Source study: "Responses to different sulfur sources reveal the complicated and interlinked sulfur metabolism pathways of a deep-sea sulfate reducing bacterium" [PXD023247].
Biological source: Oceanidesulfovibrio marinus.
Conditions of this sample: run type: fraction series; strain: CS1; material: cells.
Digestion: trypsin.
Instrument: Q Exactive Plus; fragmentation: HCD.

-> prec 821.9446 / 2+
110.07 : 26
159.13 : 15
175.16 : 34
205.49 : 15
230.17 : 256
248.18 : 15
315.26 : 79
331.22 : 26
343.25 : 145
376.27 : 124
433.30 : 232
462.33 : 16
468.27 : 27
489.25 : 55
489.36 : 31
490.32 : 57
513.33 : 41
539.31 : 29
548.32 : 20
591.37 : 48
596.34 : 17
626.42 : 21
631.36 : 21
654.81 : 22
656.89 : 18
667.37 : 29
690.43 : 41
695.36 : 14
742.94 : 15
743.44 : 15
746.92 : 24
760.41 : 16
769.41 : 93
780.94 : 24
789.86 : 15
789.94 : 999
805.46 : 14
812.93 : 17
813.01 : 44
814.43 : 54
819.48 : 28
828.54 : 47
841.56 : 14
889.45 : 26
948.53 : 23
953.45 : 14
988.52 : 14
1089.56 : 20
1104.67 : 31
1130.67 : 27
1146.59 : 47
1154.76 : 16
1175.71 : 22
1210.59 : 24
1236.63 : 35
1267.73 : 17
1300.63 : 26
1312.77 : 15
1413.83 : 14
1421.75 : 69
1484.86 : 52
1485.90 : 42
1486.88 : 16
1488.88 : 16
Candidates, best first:
- [TMT6plex]-IFTVEEM[Oxidation]DGK[TMT6plex]	99%
Mods: a TMT 6/10/11-plex tag on the N-terminus, oxidation on M7 and a TMT 6/10/11-plex tag on K10 | Formula: C67[13C]8H121N13[15N]2O23S | Mass error: +3.5 ppm | Explained intensity: 67%
What each peak is:
110.07 : 26 <none>
159.13 : 15 <none>
175.16 : 34 <none>
205.49 : 15 <none>
230.17 : 256 <whole tag>
248.18 : 15 <none>
315.26 : 79 <a1>
331.22 : 26 <none>
343.25 : 145 <b1>
376.27 : 124 <y1>
433.30 : 232 <y2>
462.33 : 16 <a2>
468.27 : 27 <none>
489.25 : 55 <none>
489.36 : 31 <none>
490.32 : 57 <b2>
513.33 : 41 <none>
539.31 : 29 <none>
548.32 : 20 <y3>
591.37 : 48 <b3>
596.34 : 17 <none>
626.42 : 21 <none>
631.36 : 21 <y4-CH4SO>
654.81 : 22 <none>
656.89 : 18 <none>
667.37 : 29 <none>
690.43 : 41 <b4>
695.36 : 14 <y4>
742.94 : 15 <none>
743.44 : 15 <none>
746.92 : 24 <none>
760.41 : 16 <y5-CH4SO>
769.41 : 93 <none>
780.94 : 24 <none>
789.86 : 15 <none>
789.94 : 999 <p-CH4SO²⁺>
805.46 : 14 <none>
812.93 : 17 <p-H2O²⁺>
813.01 : 44 <none>
814.43 : 54 <none>
819.48 : 28 <b5>
828.54 : 47 <none>
841.56 : 14 <none>
889.45 : 26 <y6-CH4SO>
948.53 : 23 <b6>
953.45 : 14 <y6>
988.52 : 14 <none>
1089.56 : 20 <y8-CH4SO>
1104.67 : 31 <none>
1130.67 : 27 <none>
1146.59 : 47 <b8-CH4SO>
1154.76 : 16 <none>
1175.71 : 22 <none>
1210.59 : 24 <b8>
1236.63 : 35 <y9-CH4SO>
1267.73 : 17 <none>
1300.63 : 26 <y9>
1312.77 : 15 <none>
1413.83 : 14 <none>
1421.75 : 69 <none>
1484.86 : 52 <none>
1485.90 : 42 <none>
1486.88 : 16 <none>
1488.88 : 16 <none>